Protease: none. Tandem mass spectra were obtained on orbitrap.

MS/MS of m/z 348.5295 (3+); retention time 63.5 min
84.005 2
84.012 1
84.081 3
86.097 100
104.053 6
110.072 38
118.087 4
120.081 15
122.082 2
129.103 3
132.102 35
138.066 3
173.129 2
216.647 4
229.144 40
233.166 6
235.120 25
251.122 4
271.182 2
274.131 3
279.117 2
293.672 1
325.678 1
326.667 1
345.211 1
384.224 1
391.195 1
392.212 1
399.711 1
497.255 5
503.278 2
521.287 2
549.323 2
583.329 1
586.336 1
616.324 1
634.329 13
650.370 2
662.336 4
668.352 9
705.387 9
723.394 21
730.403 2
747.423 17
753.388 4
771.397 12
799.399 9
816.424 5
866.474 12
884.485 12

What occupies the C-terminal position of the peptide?
L/I = leucine or isoleucine.

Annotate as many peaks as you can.
132.102 (y1) | 235.120 (b2) | 521.287 (b5) | 326.667 (b6^2) | 799.399 (b7) | 503.278 (b5-H2O) | 391.195 (b7-H2O^2) | 771.397 (a7) | 251.122 (MF-CO internal) | 279.117 (MF internal) | 384.224 (PTGK internal) | 662.336 (PTGKMF internal) | 84.081 (K-NH3 immonium) | 86.097 (L/I immonium) | 104.053 (M immonium) | 110.072 (H immonium) | 120.081 (F immonium)

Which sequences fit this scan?
#1 HPTGKMFIL: near certain